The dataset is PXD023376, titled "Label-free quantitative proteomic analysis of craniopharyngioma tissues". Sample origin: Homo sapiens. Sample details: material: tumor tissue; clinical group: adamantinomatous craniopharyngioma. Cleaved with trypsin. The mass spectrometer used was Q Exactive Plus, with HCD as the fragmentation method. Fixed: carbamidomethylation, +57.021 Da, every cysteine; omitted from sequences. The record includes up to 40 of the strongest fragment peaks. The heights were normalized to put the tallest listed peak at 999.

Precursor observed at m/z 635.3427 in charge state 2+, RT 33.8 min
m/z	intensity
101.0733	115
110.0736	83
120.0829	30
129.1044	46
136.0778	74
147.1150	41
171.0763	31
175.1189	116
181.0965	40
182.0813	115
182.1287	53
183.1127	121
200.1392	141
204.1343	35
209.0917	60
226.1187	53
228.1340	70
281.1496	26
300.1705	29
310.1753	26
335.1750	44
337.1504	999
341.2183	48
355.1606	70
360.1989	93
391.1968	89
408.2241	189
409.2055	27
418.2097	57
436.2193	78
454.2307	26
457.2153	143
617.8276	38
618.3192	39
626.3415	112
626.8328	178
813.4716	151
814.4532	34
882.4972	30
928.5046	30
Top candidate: QGRN(deam)GAIHIFR
Confidence: toss-up, 55%
Observed mass: 1268.671 Da
Explained peaks: 175.12 -> y1 +R; 813.47 -> y7; 928.50 -> y8 +N(deam); 457.22 -> b4; 418.21 -> b8++; 409.21 -> b8-H2O++; 626.34 -> parent-H2O++; 626.83 -> parent-NH3++; 110.07 -> Imm-H; 120.08 -> Imm-F